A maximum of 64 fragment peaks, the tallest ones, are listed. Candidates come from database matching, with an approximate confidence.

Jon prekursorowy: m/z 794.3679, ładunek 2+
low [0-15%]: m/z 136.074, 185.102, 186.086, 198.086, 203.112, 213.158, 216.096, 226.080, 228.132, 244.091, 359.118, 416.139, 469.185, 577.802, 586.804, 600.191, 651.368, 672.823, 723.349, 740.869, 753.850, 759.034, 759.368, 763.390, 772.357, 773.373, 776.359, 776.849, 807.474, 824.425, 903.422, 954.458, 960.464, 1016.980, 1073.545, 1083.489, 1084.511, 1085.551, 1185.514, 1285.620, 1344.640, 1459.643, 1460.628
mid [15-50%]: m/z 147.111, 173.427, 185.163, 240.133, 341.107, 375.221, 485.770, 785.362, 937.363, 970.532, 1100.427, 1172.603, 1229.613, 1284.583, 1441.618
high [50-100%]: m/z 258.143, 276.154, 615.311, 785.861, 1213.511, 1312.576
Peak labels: 136.074 imm(Y); 147.111 y(1); 185.163 internal LV-CO; 213.158 internal LV; 216.096 a(2); 226.080 b(2)-H2O; 244.091 b(2); 258.143 y(2)-H2O; 276.154 y(2); 341.107 b(3)-H2O; 359.118 b(3); 375.221 y(3); 416.139 b(4); 469.185 b(8)^2; 485.770 y(7)^2; 577.802 y(9)-H2O^2; 586.804 y(9)^2; 600.191 b(6)-H2O; 615.311 y(10)^2; 651.368 y(5); 672.823 y(11)^2; 723.349 y(12)^2; 785.362 precursor-H2O^2; 785.861 precursor-NH3^2; 807.474 y(6); 937.363 b(8); 970.532 y(7); 1085.551 y(8); 1100.427 b(9); 1172.603 y(9); 1185.514 a(10); 1213.511 b(10); 1229.613 y(10); 1284.583 a(11); 1312.576 b(11); 1344.640 y(11); 1441.618 b(12)
Matches:
- (+27.99)-NTDGSDYRYLVEK - 85%
Modified residues: formylation on the N-terminus
Calculated monoisotopic mass: 1586.7213 Da
Precursor mass error: -0.0 ppm
Explained intensity: 78%
Backbone bonds with an ion: 12 of 12
Protein: Argininosuccinate lyase (GPL26_29645, A0AA41FMU1)
Organism: Enterocloster citroniae
Observed mass: 1586.721 Da

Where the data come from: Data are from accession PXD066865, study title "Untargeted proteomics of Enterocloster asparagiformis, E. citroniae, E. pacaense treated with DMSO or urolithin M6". Experimental condition: material: cell lysate; treatment: vehicle (DMSO); time: 4 h. Cleavage enzyme: trypsin. Instrument for these spectra: Orbitrap Fusion.